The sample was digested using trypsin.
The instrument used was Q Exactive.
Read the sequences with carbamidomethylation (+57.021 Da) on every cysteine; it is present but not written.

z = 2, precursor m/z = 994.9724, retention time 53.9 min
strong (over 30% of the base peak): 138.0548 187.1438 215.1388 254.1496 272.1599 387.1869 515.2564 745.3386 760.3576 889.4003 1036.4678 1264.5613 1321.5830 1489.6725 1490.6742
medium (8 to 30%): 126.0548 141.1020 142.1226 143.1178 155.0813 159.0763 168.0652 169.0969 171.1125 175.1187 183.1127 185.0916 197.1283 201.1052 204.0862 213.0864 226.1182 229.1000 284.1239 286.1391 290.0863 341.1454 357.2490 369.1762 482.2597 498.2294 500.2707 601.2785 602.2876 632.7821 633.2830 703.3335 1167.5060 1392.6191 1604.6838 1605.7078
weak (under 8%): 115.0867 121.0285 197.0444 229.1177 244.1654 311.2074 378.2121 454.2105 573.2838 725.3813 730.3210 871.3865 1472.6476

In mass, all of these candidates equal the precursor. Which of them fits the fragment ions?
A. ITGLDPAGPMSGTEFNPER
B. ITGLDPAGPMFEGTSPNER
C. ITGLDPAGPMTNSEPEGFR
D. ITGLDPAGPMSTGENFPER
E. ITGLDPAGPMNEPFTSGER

Answer B: ITGLDPAGPMFEGTSPNER. Matching b and y ions: 15 for A, 18 for B, 14 for C, 14 for D and 14 for E.

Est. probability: 99%
Matched peaks: 141.1020 is PA-CO internal, 143.1178 is GL-CO internal, 155.0813 is GP internal, 159.0763 is TG internal, 169.0969 is PA internal, 171.1125 is GL internal, 175.1187 is y1, 185.0916 is SP internal, 187.1438 is a2, 197.1283 is b2-H2O, 201.1052 is PM-CO internal, 213.0864 is DP internal, 215.1388 is b2, 226.1182 is PAG internal, 229.1000 is PM internal, 229.1177 is LD internal, 244.1654 is a3, 254.1496 is b3-H2O, 272.1599 is b3, 284.1239 is DPA internal, 286.1391 is GLD internal, 341.1454 is PNE internal, 387.1869 is TGLD internal, 454.2105 is PAGPM internal, 482.2597 is b5-H2O, 498.2294 is y4-NH3, 500.2707 is b5, 515.2564 is y4, 601.2785 is PAGPMF internal, 602.2876 is y5, 632.7821 is y11(2+), 633.2830 is y11(2+) iso1, 703.3335 is y6, 725.3813 is b8, 745.3386 is y14(2+), 760.3576 is y7, 871.3865 is y8-H2O, 889.4003 is y8, 1036.4678 is y9, 1167.5060 is y10, 1264.5613 is y11, 1321.5830 is y12, 1392.6191 is y13, 1472.6476 is y14-NH3, 1489.6725 is y14, 1490.6742 is y14 iso1